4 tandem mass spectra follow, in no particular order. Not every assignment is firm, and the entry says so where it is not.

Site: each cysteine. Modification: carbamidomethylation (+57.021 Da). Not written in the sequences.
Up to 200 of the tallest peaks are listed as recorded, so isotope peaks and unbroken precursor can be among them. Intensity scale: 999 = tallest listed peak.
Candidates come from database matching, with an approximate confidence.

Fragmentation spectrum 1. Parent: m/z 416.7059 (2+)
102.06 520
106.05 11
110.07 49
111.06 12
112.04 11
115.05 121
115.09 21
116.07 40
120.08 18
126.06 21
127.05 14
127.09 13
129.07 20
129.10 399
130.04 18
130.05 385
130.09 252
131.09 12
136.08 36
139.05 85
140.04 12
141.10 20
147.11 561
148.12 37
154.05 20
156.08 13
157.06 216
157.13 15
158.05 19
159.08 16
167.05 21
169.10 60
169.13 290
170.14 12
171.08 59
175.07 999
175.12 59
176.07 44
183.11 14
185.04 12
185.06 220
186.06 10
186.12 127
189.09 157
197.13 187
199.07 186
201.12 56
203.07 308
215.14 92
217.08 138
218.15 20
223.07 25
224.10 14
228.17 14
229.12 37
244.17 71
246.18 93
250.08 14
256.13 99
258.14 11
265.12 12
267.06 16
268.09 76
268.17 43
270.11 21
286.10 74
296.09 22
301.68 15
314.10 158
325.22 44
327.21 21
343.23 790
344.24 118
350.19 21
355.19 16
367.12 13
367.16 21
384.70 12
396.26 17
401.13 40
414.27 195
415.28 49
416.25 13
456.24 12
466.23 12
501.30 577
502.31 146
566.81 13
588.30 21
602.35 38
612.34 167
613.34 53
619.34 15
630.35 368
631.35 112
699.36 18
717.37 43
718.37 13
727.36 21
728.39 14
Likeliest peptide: DSESAPVK
Reliability: very strong, 99%
Ion assignments:
ion	m/z
imm. E	102.06
y1-H2O	129.10
y1-NH3	130.09
y1-NH3 iso1	131.09
int. AP-CO	141.10
y1	147.11
y1 iso1	148.12
int. SA	159.08
int. AP	169.10
int. PV-CO	169.13
int. PV-CO iso1	170.14
a2	175.07
a2 iso1	176.07
b2-H2O	185.06
b2-H2O iso1	186.06
int. SE-CO	189.09
int. PV	197.13
int. SE-H2O	199.07
b2	203.07
int. SE	217.08
y2-H2O	228.17
y2	246.18
int. SAP	256.13
int. APV	268.17
b3-H2O	314.10
y3-H2O	325.22
y3	343.23
y3 iso1	344.24
y7-H2O 2+	350.19
y4-H2O	396.26
b4-H2O	401.13
y4	414.27
y4 iso1	415.28
y5	501.30
y5 iso1	502.31
y6-H2O	612.34
y6-H2O iso1	613.34
y6	630.35
y6 iso1	631.35
y7-H2O	699.36
y7	717.37

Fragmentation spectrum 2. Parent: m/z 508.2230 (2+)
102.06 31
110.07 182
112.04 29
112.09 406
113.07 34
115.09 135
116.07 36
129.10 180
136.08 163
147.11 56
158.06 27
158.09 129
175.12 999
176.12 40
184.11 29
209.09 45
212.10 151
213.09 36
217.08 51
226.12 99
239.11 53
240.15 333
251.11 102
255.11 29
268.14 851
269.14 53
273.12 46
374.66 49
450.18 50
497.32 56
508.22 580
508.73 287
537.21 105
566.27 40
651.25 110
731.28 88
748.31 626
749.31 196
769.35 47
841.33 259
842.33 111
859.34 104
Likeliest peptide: (pyro)-QRPNSCDR
Reliability: very strong, 99%
Ion assignments:
ion	m/z
b1	112.04
imm. R-NH3	112.09
y1-NH3	158.09
y1	175.12
y1 iso1	176.12
int. PN-CO	184.11
int. PN	212.10
a2	240.15
b2-NH3	251.11
b2	268.14
b2 iso1	269.14
y2-NH3	273.12
y6 2+	374.66
y3	450.18
prec 2+	508.22
prec 2+ iso1	508.73
y4	537.21
b5	566.27
y5	651.25
y6-NH3	731.28
y6	748.31
y6 iso1	749.31
b7	841.33
b7 iso1	842.33

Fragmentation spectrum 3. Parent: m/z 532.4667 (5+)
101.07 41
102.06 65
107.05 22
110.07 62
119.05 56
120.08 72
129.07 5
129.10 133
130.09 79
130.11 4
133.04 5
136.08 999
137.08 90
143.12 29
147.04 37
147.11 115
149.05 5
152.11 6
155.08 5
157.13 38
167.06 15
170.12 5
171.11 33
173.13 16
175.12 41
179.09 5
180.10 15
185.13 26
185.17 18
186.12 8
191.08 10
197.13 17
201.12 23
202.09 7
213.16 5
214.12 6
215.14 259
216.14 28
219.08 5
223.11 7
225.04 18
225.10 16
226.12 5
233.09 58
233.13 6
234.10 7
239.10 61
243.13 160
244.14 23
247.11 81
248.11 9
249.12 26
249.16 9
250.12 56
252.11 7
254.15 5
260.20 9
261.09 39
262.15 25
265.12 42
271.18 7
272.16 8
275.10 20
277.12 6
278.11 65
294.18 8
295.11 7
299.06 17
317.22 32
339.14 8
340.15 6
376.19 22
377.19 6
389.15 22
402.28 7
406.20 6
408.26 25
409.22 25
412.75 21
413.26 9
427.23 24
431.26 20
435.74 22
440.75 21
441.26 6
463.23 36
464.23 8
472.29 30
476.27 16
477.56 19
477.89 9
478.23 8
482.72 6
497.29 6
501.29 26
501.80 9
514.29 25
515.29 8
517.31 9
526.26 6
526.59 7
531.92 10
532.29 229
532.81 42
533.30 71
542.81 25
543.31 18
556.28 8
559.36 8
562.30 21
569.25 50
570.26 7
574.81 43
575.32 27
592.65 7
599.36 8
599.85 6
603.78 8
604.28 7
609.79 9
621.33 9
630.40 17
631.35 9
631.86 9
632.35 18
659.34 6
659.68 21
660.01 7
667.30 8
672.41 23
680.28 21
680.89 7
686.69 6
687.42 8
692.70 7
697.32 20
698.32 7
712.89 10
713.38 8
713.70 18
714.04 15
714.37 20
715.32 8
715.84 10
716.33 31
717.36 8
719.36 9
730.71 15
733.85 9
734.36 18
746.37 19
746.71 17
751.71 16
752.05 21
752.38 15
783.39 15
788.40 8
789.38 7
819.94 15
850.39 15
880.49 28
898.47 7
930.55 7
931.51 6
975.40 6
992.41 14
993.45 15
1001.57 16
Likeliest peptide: LEYNYNSHNVYIM(ox)ADKQKNGIK
Reliability: strong, 90%
Ion assignments:
ion	m/z
imm. Q	101.07
imm. E	102.06
imm. H	110.07
y1-H2O	129.10
y1-NH3	130.09
y1-H2O iso1	130.11
imm. Y	136.08
imm. Y iso1	137.08
int. GI-CO	143.12
y1	147.11
int. GI	171.11
int. NV-CO	186.12
int. M(ox)A-CO	191.08
int. NV	214.12
a2	215.14
a2 iso1	216.14
int. M(ox)A	219.08
int. SH	225.10
b2	243.13
b2 iso1	244.14
int. YN-CO	250.12
int. HN	252.11
y2	260.20
int. YN	278.11
y3	317.22
int. NSH	339.14
b3	406.20
y7 2+	408.26
y4	431.26
y9 2+	501.29
y9 2+ iso1	501.80
y10-CH4SO 2+	542.81
y10-CH4SO 2+ iso1	543.31
y5	559.36
y10 2+	574.81
y10 2+ iso1	575.32
y16 3+	621.33
y11 2+	631.35
y11 2+ iso1	631.86
y17 3+	659.34
y12-CH4SO 2+	680.89
y6	687.42
y12 2+	712.89
y18 3+	713.70
y18 3+ iso1	714.04
y18 3+ iso2	714.37
y19 3+	751.71
y19 3+ iso1	752.05
y19 3+ iso2	752.38
y8	930.55
y9	1001.57

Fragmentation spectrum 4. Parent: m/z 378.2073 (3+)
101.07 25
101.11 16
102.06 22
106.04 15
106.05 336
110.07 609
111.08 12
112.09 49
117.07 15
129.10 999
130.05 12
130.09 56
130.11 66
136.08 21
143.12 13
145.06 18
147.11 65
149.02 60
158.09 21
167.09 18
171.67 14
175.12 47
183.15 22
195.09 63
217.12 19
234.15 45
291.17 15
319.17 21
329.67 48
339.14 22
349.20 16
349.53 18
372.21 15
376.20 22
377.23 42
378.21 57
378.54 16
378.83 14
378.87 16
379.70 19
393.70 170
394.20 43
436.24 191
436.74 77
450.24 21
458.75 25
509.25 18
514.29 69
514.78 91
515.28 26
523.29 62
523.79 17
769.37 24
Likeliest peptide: unidentified

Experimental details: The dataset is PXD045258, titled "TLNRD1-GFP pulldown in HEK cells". Organism of origin: Homo sapiens. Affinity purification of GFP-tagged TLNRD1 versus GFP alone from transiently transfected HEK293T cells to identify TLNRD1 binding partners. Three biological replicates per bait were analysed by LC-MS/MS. Conditions of this sample: strain: HEK293T; material: cell lysate; genotype: transient expression of GFP; treatment: GFP bait (control); medium: DMEM with 10% fetal bovine serum; extract: GFP-Trap pulldown. enzyme=trypsin. Precursors were fragmented using HCD; instrument: Orbitrap Fusion Lumos.